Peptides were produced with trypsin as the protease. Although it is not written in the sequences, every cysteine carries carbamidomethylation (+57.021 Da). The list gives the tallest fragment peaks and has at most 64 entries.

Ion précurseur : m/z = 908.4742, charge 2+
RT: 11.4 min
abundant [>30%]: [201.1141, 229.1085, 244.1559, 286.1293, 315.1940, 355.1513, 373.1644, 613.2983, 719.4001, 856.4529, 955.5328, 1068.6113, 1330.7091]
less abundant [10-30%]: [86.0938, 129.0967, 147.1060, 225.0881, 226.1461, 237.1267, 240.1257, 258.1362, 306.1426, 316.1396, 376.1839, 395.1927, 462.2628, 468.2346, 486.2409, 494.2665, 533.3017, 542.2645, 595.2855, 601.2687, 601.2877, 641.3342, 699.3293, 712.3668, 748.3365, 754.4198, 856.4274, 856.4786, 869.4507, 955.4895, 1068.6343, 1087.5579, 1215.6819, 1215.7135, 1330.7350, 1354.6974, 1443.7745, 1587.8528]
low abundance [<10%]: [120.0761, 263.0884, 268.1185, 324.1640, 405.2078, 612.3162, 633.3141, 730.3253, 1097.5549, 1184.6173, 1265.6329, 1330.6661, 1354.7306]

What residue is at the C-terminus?
K = lysine.

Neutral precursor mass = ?
First m/z − 1.00728, then × 2: 1814.934 Da.

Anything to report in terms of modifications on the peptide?
None.

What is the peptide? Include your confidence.
DLGSLDFIVHSVAFAPK
ID confidence: 99%

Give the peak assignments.
955.5328,y9+
373.1644,b4+
719.4001,y7+
1330.7091,y12+
1068.6113,y10+
468.2346,b5-H2O+
1215.6819,y11+
376.1839,LDF internal
748.3365,b7+
856.4786,y8+
533.3017,y5+
462.2628,y4+
1587.8528,y15+
1354.6974,b13+
1443.7745,y13+
86.0938,imm L/I
601.2877,b6+
1097.5549,b10+
1184.6173,b11+
324.1640,VHS internal
405.2078,SVAF internal
730.3253,b7-H2O+
633.3141,b12-H2O++
1265.6329,b12-H2O+

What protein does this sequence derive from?
Enoyl-[acyl-carrier-protein] reductase [NADH] FabI (fabI, O24990, Helicobacter pylori), residues 81 to 97.